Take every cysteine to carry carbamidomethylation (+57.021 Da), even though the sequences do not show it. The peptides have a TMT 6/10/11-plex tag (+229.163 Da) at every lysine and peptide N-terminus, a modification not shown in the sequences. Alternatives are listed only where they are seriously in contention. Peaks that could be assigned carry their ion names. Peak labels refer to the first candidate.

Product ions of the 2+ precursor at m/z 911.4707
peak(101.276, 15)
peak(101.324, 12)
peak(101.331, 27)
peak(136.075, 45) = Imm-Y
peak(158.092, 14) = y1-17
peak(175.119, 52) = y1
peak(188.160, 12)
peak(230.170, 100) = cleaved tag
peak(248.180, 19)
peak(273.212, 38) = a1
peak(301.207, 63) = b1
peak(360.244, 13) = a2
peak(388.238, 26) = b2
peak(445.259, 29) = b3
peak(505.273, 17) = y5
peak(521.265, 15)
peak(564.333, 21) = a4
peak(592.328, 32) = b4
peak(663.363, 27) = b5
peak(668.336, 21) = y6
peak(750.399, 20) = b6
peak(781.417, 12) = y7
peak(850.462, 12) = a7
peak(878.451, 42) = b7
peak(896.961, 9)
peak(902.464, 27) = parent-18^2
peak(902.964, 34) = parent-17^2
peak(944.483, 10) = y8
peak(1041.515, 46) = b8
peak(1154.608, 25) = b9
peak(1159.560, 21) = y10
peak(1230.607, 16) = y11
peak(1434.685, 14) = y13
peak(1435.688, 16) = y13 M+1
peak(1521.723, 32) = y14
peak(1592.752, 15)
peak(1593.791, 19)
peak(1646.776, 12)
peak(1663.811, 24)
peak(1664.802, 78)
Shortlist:
1. ASGFASQYIYGSSVR: 0.99
Theoretical neutral mass: 1820.9260 Da
Share of listed intensity explained: 76%
Backbone bonds with an ion: 11 of 14
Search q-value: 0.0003
Neutral mass: 1820.927 Da
Residues whose order the peaks leave open: G11-V14

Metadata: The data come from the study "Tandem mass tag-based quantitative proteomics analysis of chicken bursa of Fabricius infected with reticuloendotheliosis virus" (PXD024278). Species of origin: Gallus gallus. Recorded for this sample: strain: specific-pathogen-free chicken; material: bursa of Fabricius; fraction: 8. Protease for the digest: trypsin. Peptides were fragmented with HCD and the spectra were recorded on Q Exactive Plus.